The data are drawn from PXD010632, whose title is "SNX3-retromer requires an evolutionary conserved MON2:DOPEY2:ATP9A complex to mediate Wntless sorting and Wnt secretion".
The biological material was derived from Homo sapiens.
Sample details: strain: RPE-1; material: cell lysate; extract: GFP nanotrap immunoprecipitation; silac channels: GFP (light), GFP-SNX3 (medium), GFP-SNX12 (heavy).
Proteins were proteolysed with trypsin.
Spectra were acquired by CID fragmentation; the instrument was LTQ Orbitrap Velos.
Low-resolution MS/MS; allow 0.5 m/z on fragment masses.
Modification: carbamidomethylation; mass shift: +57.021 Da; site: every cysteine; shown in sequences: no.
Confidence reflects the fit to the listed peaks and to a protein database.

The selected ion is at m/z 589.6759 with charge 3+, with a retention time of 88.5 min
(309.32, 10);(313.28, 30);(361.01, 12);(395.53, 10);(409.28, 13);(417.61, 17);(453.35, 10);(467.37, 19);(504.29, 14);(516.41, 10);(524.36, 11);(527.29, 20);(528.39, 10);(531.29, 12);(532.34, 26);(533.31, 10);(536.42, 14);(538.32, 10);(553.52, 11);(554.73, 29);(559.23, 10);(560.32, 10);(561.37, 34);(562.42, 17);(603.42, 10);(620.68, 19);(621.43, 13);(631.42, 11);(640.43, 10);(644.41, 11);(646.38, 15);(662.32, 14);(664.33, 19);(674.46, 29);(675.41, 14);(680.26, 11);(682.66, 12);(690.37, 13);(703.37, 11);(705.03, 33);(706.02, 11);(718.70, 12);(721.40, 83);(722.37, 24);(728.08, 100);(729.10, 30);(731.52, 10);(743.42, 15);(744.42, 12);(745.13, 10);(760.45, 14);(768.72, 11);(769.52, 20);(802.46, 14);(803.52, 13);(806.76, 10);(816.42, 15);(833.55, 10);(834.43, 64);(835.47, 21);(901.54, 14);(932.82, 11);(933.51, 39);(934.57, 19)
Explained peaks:
y3: 313.28
y9^2 or b8^2: 467.37
y5: 527.29
y5 iso1: 528.39
b5: 561.37
y6: 664.33
b6: 674.46
b6 iso1: 675.41
y7-H2O: 703.37
y7: 721.40
y7 iso1: 722.37
b13^2: 728.08
y8 or b7: 834.43
y9 or b8: 933.51
Match: LR(+10.01)APIICVLGHVDTGK(+8.01) (confidence 99%)
Molecular formula: C65[13C]12H133N17[15N]6O21S | Theoretical neutral mass: 1765.9992 Da | Organism: Homo sapiens